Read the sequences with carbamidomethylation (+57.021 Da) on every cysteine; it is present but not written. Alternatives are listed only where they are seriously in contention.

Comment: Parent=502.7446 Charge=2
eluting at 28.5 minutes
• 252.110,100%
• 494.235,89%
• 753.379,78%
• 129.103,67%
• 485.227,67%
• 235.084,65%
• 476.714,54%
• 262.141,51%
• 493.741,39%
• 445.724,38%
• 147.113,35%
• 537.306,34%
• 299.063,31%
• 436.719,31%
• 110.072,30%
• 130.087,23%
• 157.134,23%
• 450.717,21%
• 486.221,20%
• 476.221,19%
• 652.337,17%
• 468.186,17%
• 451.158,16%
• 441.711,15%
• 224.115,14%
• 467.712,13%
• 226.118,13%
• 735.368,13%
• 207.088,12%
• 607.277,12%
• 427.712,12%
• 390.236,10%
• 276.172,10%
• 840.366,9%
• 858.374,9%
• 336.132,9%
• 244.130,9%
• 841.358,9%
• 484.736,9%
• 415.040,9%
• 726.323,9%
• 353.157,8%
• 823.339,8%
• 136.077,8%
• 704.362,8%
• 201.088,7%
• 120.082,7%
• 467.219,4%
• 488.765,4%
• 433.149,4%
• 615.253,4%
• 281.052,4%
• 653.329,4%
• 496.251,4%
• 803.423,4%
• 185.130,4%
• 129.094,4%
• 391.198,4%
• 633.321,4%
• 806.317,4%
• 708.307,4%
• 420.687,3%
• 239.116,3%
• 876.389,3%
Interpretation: NHTDFKDK 0.99
PTMs: none
Calculated monoisotopic mass: 1003.4723 Da
Explained intensity: 68%
Bond coverage: 7 of 7
From protein: Histone-arginine methyltransferase CARM1 (CARM1, Q86X55)
Residues: 179-186
Taxon: Homo sapiens
Observed mass: 1003.475 Da
Residues whose order the peaks leave open: none
Fragment matches:
• 252.110,100% (b2)
• 494.235,89% (precursor-NH3++)
• 753.379,78% (y6)
• 129.103,67% (y1-H2O)
• 485.227,67% (?)
• 235.084,65% (b2-NH3)
• 476.714,54% (?)
• 262.141,51% (y2)
• 493.741,39% (precursor-H2O++)
• 445.724,38% (y7++)
• 147.113,35% (y1)
• 537.306,34% (y4)
• 299.063,31% (?)
• 436.719,31% (y7-H2O++)
• 110.072,30% (H immonium)
• 130.087,23% (y1-NH3)
• 157.134,23% (?)
• 450.717,21% (?)
• 486.221,20% (?)
• 476.221,19% (?)
• 652.337,17% (y5)
• 468.186,17% (b4)
• 451.158,16% (b4-NH3)
• 441.711,15% (?)
• 224.115,14% (a2)
• 467.712,13% (?)
• 226.118,13% (?)
• 735.368,13% (y6-H2O)
• 207.088,12% (?)
• 607.277,12% (?)
• 427.712,12% (?)
• 390.236,10% (y3)
• 276.172,10% (int. FK)
• 840.366,9% (b7-H2O)
• 858.374,9% (b7)
• 336.132,9% (b3-NH3)
• 244.130,9% (y2-H2O)
• 841.358,9% (b7-NH3)
• 484.736,9% (?)
• 415.040,9% (?)
• 726.323,9% (b6-NH3)
• 353.157,8% (b3)
• 823.339,8% (?)
• 136.077,8% (?)
• 704.362,8% (?)
• 201.088,7% (?)
• 120.082,7% (F immonium)
• 467.219,4% (?)
• 488.765,4% (?)
• 433.149,4% (?)
• 615.253,4% (b5)
• 281.052,4% (?)
• 653.329,4% (?)
• 496.251,4% (?)
• 803.423,4% (?)
• 185.130,4% (?)
• 129.094,4% (?)
• 391.198,4% (int. DFK)
• 633.321,4% (?)
• 806.317,4% (?)
• 708.307,4% (?)
• 420.687,3% (b7-H2O++)
• 239.116,3% (int. HT)
• 876.389,3% (?)

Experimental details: Organism of origin: Homo sapiens. For these spectra the fragmentation method was HCD.